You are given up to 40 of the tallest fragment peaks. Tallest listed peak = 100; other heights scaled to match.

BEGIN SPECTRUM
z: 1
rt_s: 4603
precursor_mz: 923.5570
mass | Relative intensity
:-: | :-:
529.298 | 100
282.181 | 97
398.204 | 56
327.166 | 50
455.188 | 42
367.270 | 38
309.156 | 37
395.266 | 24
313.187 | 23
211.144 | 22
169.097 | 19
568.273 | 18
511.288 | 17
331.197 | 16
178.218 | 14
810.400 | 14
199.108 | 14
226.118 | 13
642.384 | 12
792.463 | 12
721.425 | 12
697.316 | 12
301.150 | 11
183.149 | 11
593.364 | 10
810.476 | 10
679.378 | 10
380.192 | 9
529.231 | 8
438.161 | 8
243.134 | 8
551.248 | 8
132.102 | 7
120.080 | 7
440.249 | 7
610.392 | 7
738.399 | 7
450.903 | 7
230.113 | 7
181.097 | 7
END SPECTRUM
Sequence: LPALPTQAL [99%]
Mods: none
Formula: C43H74N10O12
Bond coverage: 7 of 8
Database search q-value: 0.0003
Protein match: FERM domain-containing protein 4A (FRMD4A, Q9P2Q2)
Location: 166-174
Organism: Homo sapiens
Precursor neutral mass: 922.550 Da
Residues the ladder does not order: P5-T6
Fragment ions:
132.10,y1
331.20,y3
529.30,y5
642.38,y6
810.48,y8
211.14,b2
282.18,b3
395.27,b4
593.36,b6
721.43,b7
792.46,b8
313.19,y3-H2O
511.29,y5-H2O
183.15,a2
367.27,a4
169.10,int(PA)
181.10,int(PT-H2O)
199.11,int(PT)
230.11,int(TQ)
301.15,int(TQA)
309.16,int(PTQ-H2O)
327.17,int(PTQ)
398.20,int(PTQA)
440.25,int(LPTQ)

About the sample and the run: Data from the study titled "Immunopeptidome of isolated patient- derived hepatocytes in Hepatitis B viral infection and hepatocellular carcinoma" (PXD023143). This sample is of Homo sapiens origin. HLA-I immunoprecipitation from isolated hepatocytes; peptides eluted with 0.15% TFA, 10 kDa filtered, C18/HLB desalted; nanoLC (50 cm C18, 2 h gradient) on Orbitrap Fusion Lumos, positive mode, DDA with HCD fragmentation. Experimental condition: extract: HLA-I bound peptides (immunoprecipitation). Keep in mind that nobody digested this sample with a protease before measuring it. The spectra come from Orbitrap Fusion Lumos, and fragmentation was by HCD.